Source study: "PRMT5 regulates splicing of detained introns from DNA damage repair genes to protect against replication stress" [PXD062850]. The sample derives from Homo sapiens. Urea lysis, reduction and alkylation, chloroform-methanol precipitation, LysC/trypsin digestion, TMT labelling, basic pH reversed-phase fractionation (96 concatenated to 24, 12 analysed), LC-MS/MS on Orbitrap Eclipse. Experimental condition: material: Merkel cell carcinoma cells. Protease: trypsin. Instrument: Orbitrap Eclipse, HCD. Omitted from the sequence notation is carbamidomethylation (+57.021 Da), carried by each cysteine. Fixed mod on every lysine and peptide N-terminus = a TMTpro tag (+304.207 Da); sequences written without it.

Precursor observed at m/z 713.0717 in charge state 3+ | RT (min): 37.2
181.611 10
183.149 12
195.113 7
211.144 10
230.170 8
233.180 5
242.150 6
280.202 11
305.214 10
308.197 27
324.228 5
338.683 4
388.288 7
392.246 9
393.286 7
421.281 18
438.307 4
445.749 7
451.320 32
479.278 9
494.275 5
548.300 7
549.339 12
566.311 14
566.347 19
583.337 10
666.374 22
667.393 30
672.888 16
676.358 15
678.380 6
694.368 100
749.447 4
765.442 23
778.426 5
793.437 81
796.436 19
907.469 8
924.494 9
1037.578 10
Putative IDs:
1. SSSQVPPILQETDK	0.99
Modifications: only the fixed ones; Calculated mass: 2136.1923 Da; Mass error: +0.4 ppm; Matched intensity: 87%; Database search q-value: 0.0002; Source protein: Protein LYRIC (MTDH, Q86UE4); Position in protein: 532-545; Precursor neutral mass: 2136.193 Da; Residues whose order the peaks leave open: P6-I8
Peaks accounted for:
451.320  y1
566.347  y2
667.393  y3
796.436  y4
924.494  y5
1037.578  y6
672.888  y9++
392.246  b1
479.278  b2
566.311  b3
694.368  b4
793.437  b5
778.426  y4-H2O
907.469  y5-NH3
548.300  b3-H2O
676.358  b4-H2O
666.374  a4
765.442  a5
183.149  internal-PI-CO
195.113  internal-PP
211.144  internal-PI
242.150  internal-LQ
308.197  internal-PPI
324.228  internal-PIL
421.281  internal-PPIL
549.339  internal-PPILQ
678.380  internal-PPILQE
305.214  whole tag